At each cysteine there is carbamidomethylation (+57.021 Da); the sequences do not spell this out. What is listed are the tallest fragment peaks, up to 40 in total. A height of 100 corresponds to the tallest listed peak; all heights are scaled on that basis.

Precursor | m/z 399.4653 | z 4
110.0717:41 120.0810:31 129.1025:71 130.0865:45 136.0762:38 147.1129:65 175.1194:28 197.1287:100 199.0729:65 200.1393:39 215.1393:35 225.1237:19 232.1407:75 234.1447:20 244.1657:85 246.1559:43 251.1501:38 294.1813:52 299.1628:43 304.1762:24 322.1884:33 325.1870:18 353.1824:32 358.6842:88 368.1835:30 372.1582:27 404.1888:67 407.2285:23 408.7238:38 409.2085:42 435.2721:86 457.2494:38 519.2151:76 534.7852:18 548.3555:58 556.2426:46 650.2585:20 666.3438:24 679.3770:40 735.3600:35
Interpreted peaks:
ion	m/z
y1	147.1129
y2	244.1657
y3	407.2285
b6	735.3600
b6++	368.1835
y1-H2O	129.1025
y1-NH3	130.0865
imm(H)	110.0717
imm(Y)	136.0762
Plausible peptides:
1) HSLHLM[Oxidation]PSGVLYPK (high)
Error: -1.0 ppm | Intensity explained: 24% | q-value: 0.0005 | Protein match: Adenylosuccinate synthetase (purA, P56137) | Location: 49-62 | Taxon: Helicobacter pylori | Observed mass: 1593.832 Da

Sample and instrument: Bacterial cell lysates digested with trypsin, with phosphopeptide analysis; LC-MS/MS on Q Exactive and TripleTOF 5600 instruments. Recorded for this sample: organism: Helicobacter pylori. Proteins were cut into peptides with trypsin.